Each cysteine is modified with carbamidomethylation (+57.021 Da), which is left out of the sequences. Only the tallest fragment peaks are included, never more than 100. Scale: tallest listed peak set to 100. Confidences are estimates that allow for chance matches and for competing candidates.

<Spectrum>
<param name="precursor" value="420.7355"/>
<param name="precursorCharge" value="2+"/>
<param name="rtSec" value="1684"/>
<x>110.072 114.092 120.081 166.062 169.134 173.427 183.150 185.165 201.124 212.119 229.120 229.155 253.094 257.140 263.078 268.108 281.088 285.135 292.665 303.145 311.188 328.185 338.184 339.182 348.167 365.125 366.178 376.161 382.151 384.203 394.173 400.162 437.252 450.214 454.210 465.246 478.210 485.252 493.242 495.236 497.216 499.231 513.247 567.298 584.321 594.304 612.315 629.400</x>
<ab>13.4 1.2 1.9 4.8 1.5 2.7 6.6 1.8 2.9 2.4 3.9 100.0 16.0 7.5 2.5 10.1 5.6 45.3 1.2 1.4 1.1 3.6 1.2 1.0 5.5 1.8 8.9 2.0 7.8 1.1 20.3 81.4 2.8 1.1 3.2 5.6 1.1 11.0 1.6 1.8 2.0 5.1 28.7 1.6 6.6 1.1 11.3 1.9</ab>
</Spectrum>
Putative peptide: FHDLVPI (0.85); else anything else (0.15)
Modified residues: none
Precursor mass error: +2.7 ppm
Explained intensity: 79%
Cleavages seen: 4 of 6
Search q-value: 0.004
Cleavage: one end was not made by the enzyme
Annotated peaks: {"y2": 229.155, "b3": 400.162, "b2": 285.135, "b4": 513.247, "internal-HD": 253.094, "H immonium": 110.072, "b5": 612.315, "a4": 485.252, "internal-HDL": 366.178, "b3-H2O": 382.151, "a2": 257.140, "a5": 584.321, "internal-HDLV": 465.246, "internal-DL": 229.120, "internal-DLV": 328.185, "internal-DL-CO": 201.124, "F immonium": 120.081, "b4-H2O": 495.236, "y1-H2O": 114.092, "b5-H2O": 594.304}

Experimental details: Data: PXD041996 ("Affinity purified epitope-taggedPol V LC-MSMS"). The biological source of the sample is Arabidopsis thaliana. Experimental condition: strain: T87 cell line; material: cultured cells; genotype: stably expressing 3xFLAG-10xHis-NRPE1 and GFP; extract: anti-FLAG affinity purified Pol V complex; medium: JPL3 medium. The proteins underwent trypsin digestion. Acquisition details: instrument Q Exactive, fragmentation HCD.